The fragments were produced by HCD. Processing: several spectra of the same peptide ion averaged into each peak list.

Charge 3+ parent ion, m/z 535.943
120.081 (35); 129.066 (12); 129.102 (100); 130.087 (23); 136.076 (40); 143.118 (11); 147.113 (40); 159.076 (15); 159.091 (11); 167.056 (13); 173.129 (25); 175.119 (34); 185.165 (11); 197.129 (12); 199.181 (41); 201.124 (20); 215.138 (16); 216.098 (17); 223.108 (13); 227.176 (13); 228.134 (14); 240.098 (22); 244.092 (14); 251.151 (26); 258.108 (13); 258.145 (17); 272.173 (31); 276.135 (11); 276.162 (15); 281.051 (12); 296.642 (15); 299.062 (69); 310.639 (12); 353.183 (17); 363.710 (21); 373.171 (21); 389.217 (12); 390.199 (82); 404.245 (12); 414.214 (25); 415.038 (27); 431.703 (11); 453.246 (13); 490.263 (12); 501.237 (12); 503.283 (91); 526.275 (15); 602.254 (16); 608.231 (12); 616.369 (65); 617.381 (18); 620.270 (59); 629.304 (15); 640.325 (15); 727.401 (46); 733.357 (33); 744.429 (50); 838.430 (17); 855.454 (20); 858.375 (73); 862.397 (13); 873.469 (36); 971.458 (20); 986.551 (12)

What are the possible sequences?
M[+15.9949]KNTELEQLINEK, almost certain

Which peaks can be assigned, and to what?
* 129.10 = y1-18
* 503.28 = y4
* 390.20 = y3
* 616.37 = y5
* 620.27 = b5
* 744.43 = y6
* 727.40 = y6-17
* 199.18 = internal LI-28
* 147.11 = y1
* 873.47 = y7
* 733.36 = b6
* 130.09 = y1-17
* 240.10 = internal EQ-18
* 363.71 = y6-18^2+
* 373.17 = y3-17
* 855.45 = y7-18
* 617.38 = y5 isotope
* 216.10 = internal NT
* 258.15 = y2-18
* 602.25 = b5-18
* 228.13 = internal IN
* 244.09 = internal NE
* 862.40 = b7
* 258.11 = internal EQ
* 227.18 = internal LI
* 310.64 = b5^2+
* 986.55 = y8
* 431.70 = b7^2+
* 276.14 = b2

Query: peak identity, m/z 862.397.
The ion at m/z 862.397 is b7, corresponding to the first 7 residues (MKNTELE), charge 1+.

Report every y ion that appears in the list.
y1, y3, y4, y5, y6, y7 and y8.

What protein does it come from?
GTP cyclohydrolase 1 type 2 homolog (ybgI, P0AFP6), residues 1 to 13.